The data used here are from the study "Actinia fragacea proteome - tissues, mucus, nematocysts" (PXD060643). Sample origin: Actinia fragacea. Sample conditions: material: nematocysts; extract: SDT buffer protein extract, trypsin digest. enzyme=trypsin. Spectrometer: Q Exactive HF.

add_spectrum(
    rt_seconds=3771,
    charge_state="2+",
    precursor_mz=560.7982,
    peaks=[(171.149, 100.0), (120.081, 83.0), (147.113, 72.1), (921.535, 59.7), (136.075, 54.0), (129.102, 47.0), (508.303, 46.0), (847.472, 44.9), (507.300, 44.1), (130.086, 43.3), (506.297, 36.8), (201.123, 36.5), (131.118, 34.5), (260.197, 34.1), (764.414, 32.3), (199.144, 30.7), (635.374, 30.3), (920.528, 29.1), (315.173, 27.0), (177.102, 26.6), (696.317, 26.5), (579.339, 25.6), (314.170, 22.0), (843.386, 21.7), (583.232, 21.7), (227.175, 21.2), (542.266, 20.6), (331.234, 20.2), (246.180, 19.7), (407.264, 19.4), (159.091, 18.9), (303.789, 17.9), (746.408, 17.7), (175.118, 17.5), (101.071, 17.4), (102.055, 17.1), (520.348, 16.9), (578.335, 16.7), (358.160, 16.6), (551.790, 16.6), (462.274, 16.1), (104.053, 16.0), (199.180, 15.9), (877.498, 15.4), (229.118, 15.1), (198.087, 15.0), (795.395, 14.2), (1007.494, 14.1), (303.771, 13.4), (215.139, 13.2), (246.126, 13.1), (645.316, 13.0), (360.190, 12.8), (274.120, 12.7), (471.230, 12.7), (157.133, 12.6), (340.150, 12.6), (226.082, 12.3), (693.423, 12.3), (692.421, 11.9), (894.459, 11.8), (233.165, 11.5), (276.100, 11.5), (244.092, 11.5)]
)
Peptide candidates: {"QDLEDIFIK": 0.99}
Elemental formula: C51H81N11O17
Bond coverage: 7 of 8
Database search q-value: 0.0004
Source protein: Nuclear receptor coactivator 5-like (LOC116305568, A0A6P8IVQ4)
Location: 61-69
Order not shown by the fragments: Q1-D2
Labelled peaks:
  101.071 a1
  102.055 immonium E
  120.081 immonium F
  129.102 y1-H2O
  130.086 y1-NH3
  147.113 y1
  226.082 b2-H2O
  244.092 b2
  260.197 y2
  340.150 b3-NH3
  358.160 DLE internal
  407.264 y3
  520.348 y4
  551.790 p-H2O²⁺
  583.232 b5-H2O
  635.374 y5
  696.317 b6-H2O
  746.408 y6-H2O
  764.414 y6
  843.386 b7-H2O
  877.498 y7